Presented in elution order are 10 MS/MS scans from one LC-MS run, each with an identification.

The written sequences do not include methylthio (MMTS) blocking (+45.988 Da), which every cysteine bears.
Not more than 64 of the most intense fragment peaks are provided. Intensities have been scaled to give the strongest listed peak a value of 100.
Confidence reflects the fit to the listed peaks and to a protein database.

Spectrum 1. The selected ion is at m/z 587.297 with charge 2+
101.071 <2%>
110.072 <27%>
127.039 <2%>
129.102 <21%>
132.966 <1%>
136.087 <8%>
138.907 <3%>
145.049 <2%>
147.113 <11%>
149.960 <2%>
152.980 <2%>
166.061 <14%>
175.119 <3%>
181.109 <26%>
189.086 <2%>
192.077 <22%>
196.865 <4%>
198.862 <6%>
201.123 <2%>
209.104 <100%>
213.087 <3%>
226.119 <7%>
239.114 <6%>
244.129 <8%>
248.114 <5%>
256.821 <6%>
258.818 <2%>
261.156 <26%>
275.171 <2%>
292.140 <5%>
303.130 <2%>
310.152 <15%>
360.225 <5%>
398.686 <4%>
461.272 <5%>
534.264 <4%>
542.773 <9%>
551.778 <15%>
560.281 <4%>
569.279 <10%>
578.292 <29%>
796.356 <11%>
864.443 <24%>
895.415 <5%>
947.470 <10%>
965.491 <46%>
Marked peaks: 147.11 [y(1)] | 261.16 [y(2)] | 360.23 [y(3)] | 461.27 [y(4)] | 864.44 [y(8)] | 965.49 [y(9)] | 551.78 [y(10)(2+)] | 209.10 [b(2)] | 310.15 [b(3)] | 129.10 [y(1)-H2O] | 244.13 [y(2)-NH3] | 542.77 [y(10)-H2O(2+)] | 292.14 [b(3)-H2O] | 796.36 [b(8)-H2O] | 398.69 [b(8)-H2O(2+)] | 181.11 [a(2)] | 578.29 [prec-H2O(2+)] | 189.09 [int TS] | 201.12 [int TV] | 239.11 [int HT] | 303.13 [int TSN] | 110.07 [imm(H)]
Possible peptides:
* AHTTTSNTVNK 99%

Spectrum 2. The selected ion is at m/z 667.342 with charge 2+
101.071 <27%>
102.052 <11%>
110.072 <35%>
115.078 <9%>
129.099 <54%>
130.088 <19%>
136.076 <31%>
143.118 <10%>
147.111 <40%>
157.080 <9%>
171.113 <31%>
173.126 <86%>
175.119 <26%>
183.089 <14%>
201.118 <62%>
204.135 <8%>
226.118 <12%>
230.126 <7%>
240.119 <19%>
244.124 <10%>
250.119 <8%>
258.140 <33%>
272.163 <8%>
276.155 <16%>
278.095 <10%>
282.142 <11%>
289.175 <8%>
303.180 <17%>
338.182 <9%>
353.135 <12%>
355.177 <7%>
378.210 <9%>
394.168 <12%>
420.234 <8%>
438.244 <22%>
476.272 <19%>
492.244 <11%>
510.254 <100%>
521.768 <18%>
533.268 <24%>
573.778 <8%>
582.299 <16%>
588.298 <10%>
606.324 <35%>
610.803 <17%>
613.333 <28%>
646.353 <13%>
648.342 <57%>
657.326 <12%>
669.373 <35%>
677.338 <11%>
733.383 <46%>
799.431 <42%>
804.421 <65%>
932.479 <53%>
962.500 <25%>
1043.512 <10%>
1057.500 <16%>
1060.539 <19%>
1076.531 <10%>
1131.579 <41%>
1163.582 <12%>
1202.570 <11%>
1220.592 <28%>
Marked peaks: 147.11 [y(1)] | 276.16 [y(2)] | 476.27 [y(4)] | 613.33 [y(5)] | 799.43 [y(7)] | 962.50 [y(8)] | 1076.53 [y(9)] | 1163.58 [y(10)] | 582.30 [y(10)(2+)] | 1220.59 [y(11)] | 610.80 [y(11)(2+)] | 171.11 [b(2)] | 258.14 [b(3)] | 130.09 [y(1)-NH3] | 573.78 [y(10)-NH3(2+)] | 1202.57 [y(11)-H2O] | 143.12 [a(2)] | 338.18 [int VHT] | 110.07 [imm(H)] | 136.08 [imm(Y)]
Possible peptides:
* IGSNYSVHTVEK 99%

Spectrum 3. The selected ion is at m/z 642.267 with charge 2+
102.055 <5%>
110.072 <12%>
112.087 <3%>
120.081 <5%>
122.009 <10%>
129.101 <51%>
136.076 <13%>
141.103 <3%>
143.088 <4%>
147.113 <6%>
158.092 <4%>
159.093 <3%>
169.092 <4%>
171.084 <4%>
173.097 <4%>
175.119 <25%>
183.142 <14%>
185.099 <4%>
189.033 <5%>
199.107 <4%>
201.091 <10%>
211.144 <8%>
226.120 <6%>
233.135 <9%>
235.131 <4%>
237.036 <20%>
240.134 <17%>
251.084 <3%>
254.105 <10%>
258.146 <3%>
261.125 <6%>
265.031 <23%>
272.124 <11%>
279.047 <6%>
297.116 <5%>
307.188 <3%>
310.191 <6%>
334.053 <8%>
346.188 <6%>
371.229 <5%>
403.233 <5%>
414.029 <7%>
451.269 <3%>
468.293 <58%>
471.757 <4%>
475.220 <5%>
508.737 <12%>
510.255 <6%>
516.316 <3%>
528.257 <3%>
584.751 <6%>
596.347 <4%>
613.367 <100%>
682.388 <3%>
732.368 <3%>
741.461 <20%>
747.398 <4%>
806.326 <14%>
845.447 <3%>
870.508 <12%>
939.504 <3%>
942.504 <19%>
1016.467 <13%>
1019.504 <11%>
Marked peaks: 175.12 [y(1)] | 403.23 [y(3)] | 516.32 [y(4)] | 613.37 [y(5)] | 307.19 [y(5)(2+)] | 741.46 [y(6)] | 870.51 [y(7)] | 1019.50 [y(8)] | 510.26 [y(8)(2+)] | 584.75 [y(9)(2+)] | 265.03 [b(2)] | 414.03 [b(3)] | 158.09 [y(1)-NH3] | 596.35 [y(5)-NH3] | 237.04 [a(2)] | 102.06 [imm(E)] | 112.09 [imm(R-NH3)]
Possible peptides:
* DCCEKPIVER 99%
Likely interfering peptide: EAAAPYVDPPVR, charge 2, m/z 642.83; its peaks: 272.12 [b(3)] | 468.29 [y(4)] | 682.39 [y(6)] | 845.45 [y(7)] | 942.50 [y(8)]

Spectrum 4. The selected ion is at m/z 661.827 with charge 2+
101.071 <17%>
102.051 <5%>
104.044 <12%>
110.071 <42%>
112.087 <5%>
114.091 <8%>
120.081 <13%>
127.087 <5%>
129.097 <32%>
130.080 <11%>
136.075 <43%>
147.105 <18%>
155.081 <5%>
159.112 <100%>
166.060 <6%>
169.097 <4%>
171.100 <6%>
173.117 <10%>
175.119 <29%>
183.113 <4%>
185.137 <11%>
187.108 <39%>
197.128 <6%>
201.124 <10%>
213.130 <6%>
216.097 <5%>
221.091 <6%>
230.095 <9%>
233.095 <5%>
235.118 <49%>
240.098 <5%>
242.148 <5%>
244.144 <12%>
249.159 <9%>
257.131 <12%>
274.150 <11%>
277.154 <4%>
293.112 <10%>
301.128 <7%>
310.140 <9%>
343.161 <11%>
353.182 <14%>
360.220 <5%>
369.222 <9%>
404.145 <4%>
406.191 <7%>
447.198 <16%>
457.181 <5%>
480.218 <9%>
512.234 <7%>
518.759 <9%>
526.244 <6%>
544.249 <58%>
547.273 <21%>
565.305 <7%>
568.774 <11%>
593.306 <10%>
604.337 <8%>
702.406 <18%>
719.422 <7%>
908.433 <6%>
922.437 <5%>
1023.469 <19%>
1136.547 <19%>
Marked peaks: 310.14 [y(3)] | 447.20 [y(4)] | 544.25 [y(5)] | 908.43 [y(8)] | 1023.47 [y(9)] | 512.23 [y(9)(2+)] | 1136.55 [y(10)] | 568.77 [y(10)(2+)] | 187.11 [b(2)] | 169.10 [b(2)-H2O] | 159.11 [a(2)] | 221.09 [int YG] | 235.12 [int HP] | 301.13 [int HY] | 343.16 [int IDN] | 480.22 [int DNLH] | 110.07 [imm(H)] | 136.08 [imm(Y)]
Possible peptides:
* SVIDNLHPHYGA 99%

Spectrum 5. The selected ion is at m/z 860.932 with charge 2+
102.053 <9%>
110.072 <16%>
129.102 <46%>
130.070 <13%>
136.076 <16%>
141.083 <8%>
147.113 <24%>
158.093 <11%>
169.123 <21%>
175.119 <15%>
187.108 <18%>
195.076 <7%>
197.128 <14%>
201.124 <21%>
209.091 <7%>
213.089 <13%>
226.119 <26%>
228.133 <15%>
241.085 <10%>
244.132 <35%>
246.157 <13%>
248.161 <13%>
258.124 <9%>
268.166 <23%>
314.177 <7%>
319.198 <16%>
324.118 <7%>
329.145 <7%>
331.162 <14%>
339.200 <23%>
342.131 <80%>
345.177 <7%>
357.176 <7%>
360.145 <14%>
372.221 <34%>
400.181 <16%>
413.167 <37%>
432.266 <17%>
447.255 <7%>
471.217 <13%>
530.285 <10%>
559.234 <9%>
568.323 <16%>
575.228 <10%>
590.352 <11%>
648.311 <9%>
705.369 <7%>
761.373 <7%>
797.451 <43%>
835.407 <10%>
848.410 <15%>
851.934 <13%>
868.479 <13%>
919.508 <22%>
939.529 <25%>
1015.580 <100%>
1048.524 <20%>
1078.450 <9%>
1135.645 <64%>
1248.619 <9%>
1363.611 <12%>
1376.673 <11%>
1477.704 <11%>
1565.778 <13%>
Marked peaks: 147.11 [y(1)] | 248.16 [y(2)] | 319.20 [y(3)] | 590.35 [y(6)] | 705.37 [y(7)] | 919.51 [y(9)] | 1376.67 [y(13)] | 244.13 [b(2)] | 345.18 [b(3)] | 575.23 [b(5)] | 129.10 [y(1)-H2O] | 226.12 [b(2)-H2O] | 851.93 [prec-H2O(2+)]
Possible peptides:
* DKTDDQVTIDSALATK 99%

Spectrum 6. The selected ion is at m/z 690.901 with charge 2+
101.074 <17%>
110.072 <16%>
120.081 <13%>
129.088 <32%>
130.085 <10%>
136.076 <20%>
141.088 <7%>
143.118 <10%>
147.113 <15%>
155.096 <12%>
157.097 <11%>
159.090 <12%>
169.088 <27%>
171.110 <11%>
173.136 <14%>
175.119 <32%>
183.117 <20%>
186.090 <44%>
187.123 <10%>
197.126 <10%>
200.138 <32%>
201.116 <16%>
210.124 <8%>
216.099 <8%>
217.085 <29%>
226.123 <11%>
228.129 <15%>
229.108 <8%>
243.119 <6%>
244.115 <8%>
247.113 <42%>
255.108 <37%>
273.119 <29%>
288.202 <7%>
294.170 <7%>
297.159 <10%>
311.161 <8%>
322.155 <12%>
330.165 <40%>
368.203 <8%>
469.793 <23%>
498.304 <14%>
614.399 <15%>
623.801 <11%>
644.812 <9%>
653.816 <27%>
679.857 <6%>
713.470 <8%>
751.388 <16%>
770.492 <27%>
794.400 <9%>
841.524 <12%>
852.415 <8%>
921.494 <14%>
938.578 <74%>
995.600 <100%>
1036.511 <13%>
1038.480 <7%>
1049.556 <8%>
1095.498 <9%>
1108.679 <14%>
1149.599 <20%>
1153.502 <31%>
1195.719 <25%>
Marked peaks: 175.12 [y(1)] | 288.20 [y(2)] | 614.40 [y(5)] | 713.47 [y(6)] | 770.49 [y(7)] | 841.52 [y(8)] | 938.58 [y(9)] | 469.79 [y(9)(2+)] | 995.60 [y(10)] | 498.30 [y(10)(2+)] | 1108.68 [y(11)] | 1195.72 [y(12)] | 186.09 [b(2)] | 273.12 [b(3)] | 255.11 [b(3)-H2O]
Possible peptides:
* GQSLGPAGVQVVLR 99%

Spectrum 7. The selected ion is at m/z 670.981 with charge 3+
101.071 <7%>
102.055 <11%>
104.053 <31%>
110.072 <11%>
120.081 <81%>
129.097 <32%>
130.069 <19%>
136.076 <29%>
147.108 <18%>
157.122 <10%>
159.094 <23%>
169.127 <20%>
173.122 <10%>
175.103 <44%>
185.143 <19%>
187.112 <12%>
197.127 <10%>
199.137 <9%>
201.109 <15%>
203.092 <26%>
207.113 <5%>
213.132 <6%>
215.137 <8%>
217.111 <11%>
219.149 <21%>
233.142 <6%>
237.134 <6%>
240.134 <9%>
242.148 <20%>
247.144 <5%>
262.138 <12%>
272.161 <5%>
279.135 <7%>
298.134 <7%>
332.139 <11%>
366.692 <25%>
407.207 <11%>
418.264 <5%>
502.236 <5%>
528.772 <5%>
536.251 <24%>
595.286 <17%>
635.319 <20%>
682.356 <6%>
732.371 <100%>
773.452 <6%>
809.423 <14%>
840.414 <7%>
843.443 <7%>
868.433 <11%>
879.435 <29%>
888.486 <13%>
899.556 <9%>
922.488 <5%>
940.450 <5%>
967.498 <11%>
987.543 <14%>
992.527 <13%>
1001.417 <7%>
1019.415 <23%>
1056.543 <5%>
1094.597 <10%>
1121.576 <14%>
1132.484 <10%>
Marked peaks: 407.21 [y(3)] | 536.25 [y(4)] | 635.32 [y(5)] | 732.37 [y(6)] | 366.69 [y(6)(2+)] | 879.44 [y(7)] | 992.53 [y(8)] | 1121.58 [y(9)] | 840.41 [y(13)(2+)] | 940.45 [y(15)(2+)] | 1019.42 [b(8)] | 197.13 [int PV] | 102.06 [imm(E)] | 104.05 [imm(M)] | 120.08 [imm(F)] | 159.09 [imm(W)]
Possible peptides:
* MAEWDEKEIFPVETMR 99%

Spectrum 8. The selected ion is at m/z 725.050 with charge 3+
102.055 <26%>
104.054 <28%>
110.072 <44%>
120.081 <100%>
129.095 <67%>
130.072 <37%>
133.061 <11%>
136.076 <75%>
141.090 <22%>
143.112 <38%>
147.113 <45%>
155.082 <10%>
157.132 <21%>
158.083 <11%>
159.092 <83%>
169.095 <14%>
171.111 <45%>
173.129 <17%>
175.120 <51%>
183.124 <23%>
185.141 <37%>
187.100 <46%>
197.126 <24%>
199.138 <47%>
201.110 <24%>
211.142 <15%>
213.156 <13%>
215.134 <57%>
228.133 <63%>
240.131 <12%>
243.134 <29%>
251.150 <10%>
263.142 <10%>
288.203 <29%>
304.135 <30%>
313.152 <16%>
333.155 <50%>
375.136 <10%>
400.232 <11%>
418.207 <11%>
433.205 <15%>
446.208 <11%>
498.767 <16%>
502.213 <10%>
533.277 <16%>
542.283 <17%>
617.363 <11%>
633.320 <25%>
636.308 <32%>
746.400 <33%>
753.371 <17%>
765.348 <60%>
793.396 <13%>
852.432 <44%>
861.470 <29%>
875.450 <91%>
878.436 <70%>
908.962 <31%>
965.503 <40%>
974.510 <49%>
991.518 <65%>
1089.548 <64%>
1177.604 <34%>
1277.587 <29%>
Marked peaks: 175.12 [y(1)] | 636.31 [y(5)] | 765.35 [y(6)] | 878.44 [y(7)] | 991.52 [y(8)] | 1177.60 [y(10)] | 400.23 [b(3)] | 498.77 [b(8)(2+)] | 542.28 [b(9)(2+)] | 418.21 [y(3)-NH3] | 974.51 [y(8)-NH3] | 533.28 [b(9)-H2O(2+)] | 102.06 [imm(E)] | 136.08 [imm(Y)] | 159.09 [imm(W)]
Possible peptides:
* RKDPELWASVLLESNPYR 90%
Likely interfering peptide: VAGMDVELTVEER, charge 2, m/z 724.36; its peaks: 171.11 [b(2)] | 228.13 [b(3)] | 433.21 [y(3)] | 633.32 [y(5)] | 746.40 [y(6)] | 875.45 [y(7)] | 1089.55 [y(9)]

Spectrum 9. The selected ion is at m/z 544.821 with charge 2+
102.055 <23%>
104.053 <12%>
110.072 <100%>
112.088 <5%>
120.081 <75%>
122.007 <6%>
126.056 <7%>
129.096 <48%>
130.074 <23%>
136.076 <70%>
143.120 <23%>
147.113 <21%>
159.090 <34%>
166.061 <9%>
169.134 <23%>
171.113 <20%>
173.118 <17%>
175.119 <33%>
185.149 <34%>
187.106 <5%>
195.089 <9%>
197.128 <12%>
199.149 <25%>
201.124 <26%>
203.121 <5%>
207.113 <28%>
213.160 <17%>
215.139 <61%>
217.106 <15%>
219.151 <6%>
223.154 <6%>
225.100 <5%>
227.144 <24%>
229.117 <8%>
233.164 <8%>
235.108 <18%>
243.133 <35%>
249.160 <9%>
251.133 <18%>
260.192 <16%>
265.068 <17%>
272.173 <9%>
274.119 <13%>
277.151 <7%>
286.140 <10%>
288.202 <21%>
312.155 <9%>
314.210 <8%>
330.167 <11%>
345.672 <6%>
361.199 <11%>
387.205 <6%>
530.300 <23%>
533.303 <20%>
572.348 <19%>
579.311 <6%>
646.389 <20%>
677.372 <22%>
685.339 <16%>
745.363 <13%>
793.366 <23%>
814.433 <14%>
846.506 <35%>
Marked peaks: 147.11 [y(1)] | 260.19 [y(2)] | 533.30 [y(4)] | 646.39 [y(5)] | 846.51 [y(7)] | 243.13 [b(2)] | 330.17 [b(3)] | 312.16 [b(3)-H2O] | 215.14 [a(2)] | 387.21 [int ISW] | 102.06 [imm(E)] | 159.09 [imm(W)]
Possible peptides:
* LESLISWIK 99%

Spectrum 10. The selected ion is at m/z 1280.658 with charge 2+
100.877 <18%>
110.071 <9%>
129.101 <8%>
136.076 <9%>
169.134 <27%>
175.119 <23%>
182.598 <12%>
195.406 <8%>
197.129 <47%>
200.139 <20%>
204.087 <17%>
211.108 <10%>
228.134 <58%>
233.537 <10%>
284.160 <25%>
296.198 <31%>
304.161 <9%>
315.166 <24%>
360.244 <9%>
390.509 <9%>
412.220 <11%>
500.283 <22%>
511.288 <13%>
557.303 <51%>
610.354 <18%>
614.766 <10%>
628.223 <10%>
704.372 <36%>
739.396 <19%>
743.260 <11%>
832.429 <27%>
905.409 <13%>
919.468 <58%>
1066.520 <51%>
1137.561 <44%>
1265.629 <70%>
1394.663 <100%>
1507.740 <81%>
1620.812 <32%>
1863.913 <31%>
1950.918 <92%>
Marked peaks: 175.12 [y(1)] | 304.16 [y(2)] | 500.28 [y(4)] | 557.30 [y(5)] | 704.37 [y(6)] | 832.43 [y(7)] | 919.47 [y(8)] | 1066.52 [y(9)] | 1137.56 [y(10)] | 1265.63 [y(11)] | 1394.66 [y(12)] | 1507.74 [y(13)] | 1620.81 [y(14)] | 1863.91 [y(16)] | 1950.92 [y(17)] | 228.13 [b(2)] | 315.17 [b(3)] | 412.22 [b(4)] | 511.29 [b(5)] | 610.35 [b(6)] | 211.11 [b(2)-NH3] | 200.14 [a(2)] | 169.13 [int PV-CO] | 197.13 [int PV] | 284.16 [int SPV] | 296.20 [int PVV]
Possible peptides:
* NLSPVVSNELLEQAFSQFGPVER 99%

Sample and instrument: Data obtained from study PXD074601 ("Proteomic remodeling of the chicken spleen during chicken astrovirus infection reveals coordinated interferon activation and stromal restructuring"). Sample source (organism): Gallus gallus. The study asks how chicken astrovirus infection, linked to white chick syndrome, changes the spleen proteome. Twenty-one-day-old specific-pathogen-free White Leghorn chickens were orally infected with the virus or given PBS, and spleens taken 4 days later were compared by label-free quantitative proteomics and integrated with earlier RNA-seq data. The sample: strain: specific-pathogen-free White Leghorn; material: spleen; time: 4 days post-infection. The protein sample was treated with trypsin for digestion. The peptides were measured on Q Exactive.